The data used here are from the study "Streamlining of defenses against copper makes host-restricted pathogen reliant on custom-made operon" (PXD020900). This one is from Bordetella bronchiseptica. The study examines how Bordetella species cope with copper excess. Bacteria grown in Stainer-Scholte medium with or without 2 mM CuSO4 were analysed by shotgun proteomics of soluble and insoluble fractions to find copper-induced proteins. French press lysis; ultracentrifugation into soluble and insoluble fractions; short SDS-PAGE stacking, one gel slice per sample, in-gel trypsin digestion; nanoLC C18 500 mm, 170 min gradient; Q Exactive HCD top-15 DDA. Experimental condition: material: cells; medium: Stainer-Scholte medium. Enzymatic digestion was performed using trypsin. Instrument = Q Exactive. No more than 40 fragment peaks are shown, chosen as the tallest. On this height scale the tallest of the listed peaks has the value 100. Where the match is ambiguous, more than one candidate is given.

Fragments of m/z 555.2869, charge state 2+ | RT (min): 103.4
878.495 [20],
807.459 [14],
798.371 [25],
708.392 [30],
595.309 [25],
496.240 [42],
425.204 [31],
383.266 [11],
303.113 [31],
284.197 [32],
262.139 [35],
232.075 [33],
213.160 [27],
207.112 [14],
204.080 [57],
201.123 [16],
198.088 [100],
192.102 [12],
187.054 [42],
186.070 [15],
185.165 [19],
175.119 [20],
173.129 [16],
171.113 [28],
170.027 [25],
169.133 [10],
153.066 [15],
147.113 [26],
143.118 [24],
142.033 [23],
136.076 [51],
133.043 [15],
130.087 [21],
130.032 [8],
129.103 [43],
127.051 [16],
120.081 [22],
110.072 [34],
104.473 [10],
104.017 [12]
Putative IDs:
1. GC[Propionamide]AVLVAYDK - 0.75
Precursor neutral mass: 1108.559 Da
Ions assigned:
878.495 [20] = y8,
807.459 [14] = y7,
798.371 [25] = ?,
708.392 [30] = y6,
595.309 [25] = y5,
496.240 [42] = y4,
425.204 [31] = y3,
383.266 [11] = internal-AVLV,
303.113 [31] = b3,
284.197 [32] = internal-AVL,
262.139 [35] = y2,
232.075 [33] = b2,
213.160 [27] = ?,
207.112 [14] = ?,
204.080 [57] = a2,
201.123 [16] = ?,
198.088 [100] = ?,
192.102 [12] = ?,
187.054 [42] = ?,
186.070 [15] = ?,
185.165 [19] = ?,
175.119 [20] = ?,
173.129 [16] = ?,
171.113 [28] = ?,
170.027 [25] = ?,
169.133 [10] = ?,
153.066 [15] = ?,
147.113 [26] = y1,
143.118 [24] = ?,
142.033 [23] = ?,
136.076 [51] = imm Y,
133.043 [15] = ?,
130.087 [21] = y1-NH3,
130.032 [8] = ?,
129.103 [43] = y1-H2O,
127.051 [16] = ?,
120.081 [22] = ?,
110.072 [34] = ?,
104.473 [10] = ?,
104.017 [12] = ?